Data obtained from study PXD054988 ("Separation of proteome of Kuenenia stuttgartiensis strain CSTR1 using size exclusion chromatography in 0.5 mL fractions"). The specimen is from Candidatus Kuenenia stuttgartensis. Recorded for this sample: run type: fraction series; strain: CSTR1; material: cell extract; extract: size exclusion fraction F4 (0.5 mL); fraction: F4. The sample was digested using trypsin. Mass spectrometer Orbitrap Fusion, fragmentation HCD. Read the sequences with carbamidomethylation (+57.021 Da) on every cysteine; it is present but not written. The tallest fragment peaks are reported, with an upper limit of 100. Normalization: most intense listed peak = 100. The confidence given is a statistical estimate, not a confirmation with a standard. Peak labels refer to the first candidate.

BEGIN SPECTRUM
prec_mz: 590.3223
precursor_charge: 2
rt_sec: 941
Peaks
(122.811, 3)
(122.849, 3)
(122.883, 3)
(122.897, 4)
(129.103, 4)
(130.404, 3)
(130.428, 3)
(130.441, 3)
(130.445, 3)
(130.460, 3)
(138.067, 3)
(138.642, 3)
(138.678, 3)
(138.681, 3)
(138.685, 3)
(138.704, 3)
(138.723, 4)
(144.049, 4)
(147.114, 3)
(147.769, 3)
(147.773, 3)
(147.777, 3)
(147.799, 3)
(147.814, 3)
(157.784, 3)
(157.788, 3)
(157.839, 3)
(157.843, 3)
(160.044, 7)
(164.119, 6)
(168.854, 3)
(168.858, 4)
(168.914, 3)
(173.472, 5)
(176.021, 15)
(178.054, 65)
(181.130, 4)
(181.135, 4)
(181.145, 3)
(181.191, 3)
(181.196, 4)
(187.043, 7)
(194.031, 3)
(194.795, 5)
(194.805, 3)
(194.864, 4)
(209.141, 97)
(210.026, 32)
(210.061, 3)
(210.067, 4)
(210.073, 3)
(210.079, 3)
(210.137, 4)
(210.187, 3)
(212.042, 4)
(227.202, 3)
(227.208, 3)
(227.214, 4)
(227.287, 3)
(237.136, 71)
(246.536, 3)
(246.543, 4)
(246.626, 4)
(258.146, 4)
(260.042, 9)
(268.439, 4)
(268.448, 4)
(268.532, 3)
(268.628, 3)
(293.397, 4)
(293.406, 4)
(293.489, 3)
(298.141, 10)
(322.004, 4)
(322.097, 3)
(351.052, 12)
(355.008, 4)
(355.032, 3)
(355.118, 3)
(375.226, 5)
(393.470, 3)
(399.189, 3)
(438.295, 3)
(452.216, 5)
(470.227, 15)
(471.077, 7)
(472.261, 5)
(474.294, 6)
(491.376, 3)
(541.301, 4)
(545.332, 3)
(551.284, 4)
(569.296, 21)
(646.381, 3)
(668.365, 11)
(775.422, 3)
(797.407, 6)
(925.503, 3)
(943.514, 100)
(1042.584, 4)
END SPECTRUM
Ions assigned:
y(9) 943.514
a(2) 209.141
b(2) 237.136
int(PAETAV) 569.296
int(PAETA) 470.227
int(PAE) 298.141
y(4) 474.294
y(3) 375.226
y(9) 2+ 472.261
y(1)-H2O 129.103
y(10) 1042.584
y(2)-H2O 258.146
y(6) 646.381
int(PAET) 399.189
y(1) 147.114
y(5) 545.332
y(7) 775.422
y(9)-H2O 925.503
Assignment: HVPAETAVVEK - high, 99%
Precursor error: +0.4 ppm
Intensity explained: 46%
Bond coverage: 8 of 10
Precursor neutral mass: 1178.630 Da
Stretches of unproven order: P3-A4, V9-E10